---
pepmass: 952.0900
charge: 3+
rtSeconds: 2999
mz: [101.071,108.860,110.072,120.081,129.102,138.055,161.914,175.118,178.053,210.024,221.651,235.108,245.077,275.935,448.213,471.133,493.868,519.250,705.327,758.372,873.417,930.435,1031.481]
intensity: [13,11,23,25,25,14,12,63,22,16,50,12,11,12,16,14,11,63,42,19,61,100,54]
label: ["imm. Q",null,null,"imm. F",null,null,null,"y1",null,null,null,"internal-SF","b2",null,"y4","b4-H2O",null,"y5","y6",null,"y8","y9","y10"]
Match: EDEDNKKDDGISFSNQTGPAWAGSER as its M+1 isotope
Confidence: high, 85%
PTMs: none; Elemental formula: C118H177N35O48; Calculated mass: 2852.2485 Da; Matched intensity: 69%; From protein: Eukaryotic translation initiation factor 2 subunit 2 (EIF2S2, P20042); Residues: 147-172; Protein's organism: Homo sapiens; Residues whose order the peaks leave open: E1-D2, E3-Q16, P19-A20, G23-E25

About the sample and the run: Derived from Homo sapiens. Experimental condition: material: colon tissue; method: LC-MS/MS, Q Exactive HF. Fragmentation was carried out by HCD.